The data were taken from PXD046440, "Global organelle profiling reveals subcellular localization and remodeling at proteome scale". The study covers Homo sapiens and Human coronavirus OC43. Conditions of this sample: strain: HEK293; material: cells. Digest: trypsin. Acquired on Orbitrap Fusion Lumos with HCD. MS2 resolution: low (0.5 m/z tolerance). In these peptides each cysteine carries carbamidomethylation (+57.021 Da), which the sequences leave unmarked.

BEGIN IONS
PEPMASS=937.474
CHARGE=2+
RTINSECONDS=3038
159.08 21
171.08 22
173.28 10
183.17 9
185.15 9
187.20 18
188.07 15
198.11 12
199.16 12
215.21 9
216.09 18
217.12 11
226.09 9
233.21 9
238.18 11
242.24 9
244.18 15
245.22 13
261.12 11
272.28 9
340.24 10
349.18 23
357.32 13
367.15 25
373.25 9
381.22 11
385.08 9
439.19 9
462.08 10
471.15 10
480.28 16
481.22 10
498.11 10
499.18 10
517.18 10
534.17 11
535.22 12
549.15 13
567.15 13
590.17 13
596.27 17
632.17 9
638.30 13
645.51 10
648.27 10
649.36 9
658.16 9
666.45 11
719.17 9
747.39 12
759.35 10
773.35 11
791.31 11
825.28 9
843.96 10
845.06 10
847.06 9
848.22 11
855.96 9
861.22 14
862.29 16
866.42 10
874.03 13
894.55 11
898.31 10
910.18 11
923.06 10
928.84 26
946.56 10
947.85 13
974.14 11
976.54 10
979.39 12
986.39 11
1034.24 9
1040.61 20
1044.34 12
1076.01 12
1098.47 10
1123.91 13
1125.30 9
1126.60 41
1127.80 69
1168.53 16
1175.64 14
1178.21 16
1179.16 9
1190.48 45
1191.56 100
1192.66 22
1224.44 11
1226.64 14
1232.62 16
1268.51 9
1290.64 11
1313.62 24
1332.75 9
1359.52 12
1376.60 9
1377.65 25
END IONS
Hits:
- EGPTLSVPM[+15.9949]VQGECLLK [99%]
Mods: oxidation on M9 | Molecular formula: C80H136N20O27S2 | Theoretical neutral mass: 1872.9325 Da | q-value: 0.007 | Protein's organism: Homo sapiens | Order taken from the database: E1-G2, P3-T4, S6-V7, P8-M9, V10-C14, L15-K17
What each peak is: [(373.25, "y3"), (946.56, "y8"), (1190.48, "y10"), (1376.60, "y12"), (187.20, "b2"), (385.08, "b4"), (242.24, "y2-18"), (367.15, "b4-18"), (480.28, "b5-18"), (666.45, "b7-18"), (159.08, "a2"), (357.32, "a4"), (645.51, "y11^2 or y5-17"), (928.84, "p-18^2")]